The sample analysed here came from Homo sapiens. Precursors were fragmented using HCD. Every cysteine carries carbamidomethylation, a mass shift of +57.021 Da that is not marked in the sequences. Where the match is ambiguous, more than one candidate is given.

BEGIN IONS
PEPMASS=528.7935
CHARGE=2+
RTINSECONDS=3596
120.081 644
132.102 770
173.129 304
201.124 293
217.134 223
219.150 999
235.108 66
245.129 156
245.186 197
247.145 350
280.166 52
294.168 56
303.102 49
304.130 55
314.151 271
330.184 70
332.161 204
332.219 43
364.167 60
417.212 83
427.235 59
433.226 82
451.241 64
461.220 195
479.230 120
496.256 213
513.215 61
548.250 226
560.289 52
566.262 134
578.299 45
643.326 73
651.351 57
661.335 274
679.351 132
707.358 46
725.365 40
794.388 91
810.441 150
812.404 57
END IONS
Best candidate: FVPFSFSLL - high
Modifications: none
Elemental formula: C55H77N9O12
Monoisotopic mass: 1055.5692 Da
Share of listed intensity explained: 76%
Bond coverage: 5 of 8
Organism: Homo sapiens
Neutral mass: 1055.572 Da
Stretches of unproven order: F1-V2, P3-S5
Fragment assignments: 120.08 imm F; 132.10 y1; 173.13 internal-SL-CO; 201.12 internal-SL; 217.13 internal-PF-CO; 219.15 a2; 235.11 internal-FS; 245.13 internal-PF; 245.19 y2; 247.15 b2; 314.15 internal-PFS-H2O; 332.16 internal-PFS; 332.22 y3; 479.23 internal-PFSF; 560.29 b5-H2O; 566.26 internal-PFSFS; 578.30 b5; 679.35 internal-PFSFSL; 707.36 b6-H2O; 725.37 b6; 794.39 b7-H2O; 810.44 y7; 812.40 b7